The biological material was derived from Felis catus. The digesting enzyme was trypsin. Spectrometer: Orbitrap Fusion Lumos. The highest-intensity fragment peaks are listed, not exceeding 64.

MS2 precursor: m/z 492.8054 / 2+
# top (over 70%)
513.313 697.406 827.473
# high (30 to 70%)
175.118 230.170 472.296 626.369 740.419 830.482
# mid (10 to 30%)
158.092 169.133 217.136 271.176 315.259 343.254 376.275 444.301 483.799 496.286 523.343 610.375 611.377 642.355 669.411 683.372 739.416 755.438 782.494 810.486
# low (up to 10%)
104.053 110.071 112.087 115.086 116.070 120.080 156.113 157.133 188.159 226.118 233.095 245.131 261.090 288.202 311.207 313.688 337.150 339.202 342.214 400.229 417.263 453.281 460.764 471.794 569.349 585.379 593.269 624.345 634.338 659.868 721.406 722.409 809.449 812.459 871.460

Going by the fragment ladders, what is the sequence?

The 2+ precursor at m/z 492.8054 corresponds to a neutral mass of 983.596 Da.

y ladder from the C-terminus, baseline water + proton = 19.018:
y1 175.118: +156.100 = R
y2 288.202: +113.084 = L/I
y ion 513.313: +225.111 = maybe P + Q; order not shown
y ion 642.355: +129.042 = E
Delta mass, final y ion to intact peptide (MH+): 342.25 = L/I with the terminal +229.16

b-ion ladder, read starting at the N-terminus, from a single proton (1.007):
b1 343.254: +342.247 = L/I with the terminal +229.16
b2 472.296: +129.042 = E
b3 569.349: +97.053 = P
b4 626.369: +57.020 = G
b5 697.406: +71.037 = A
b6 810.486: +113.080 = L/I
Last b ion to whole peptide (MH+, less water): 156.11 = R

Record: peptide [TMT6plex]-IEPGALR, matched; mass 983.597 Da, calculated. Telling L from I takes more than these masses.

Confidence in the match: firm
Ion assignments:
y_5+: 513.313
b_5+: 697.406
b_2+: 472.296
y_1+: 175.118
whole tag: 230.170
b_4+: 626.369
a_5+: 669.411
b_1+: 343.254
y_6+: 642.355
b_6+: 810.486
a_1+: 315.259
y_5-NH3+: 496.286
y_1-NH3+: 158.092
y_2-NH3+: 271.176
a_2+: 444.301
precursor-H2O++: 483.799
a_6+: 782.494
int. PGA: 226.118
imm R-NH3: 112.087
y_6-H2O+: 624.345
int. PGAL: 339.202
y_2+: 288.202
y_3-NH3+: 342.214
b_3+: 569.349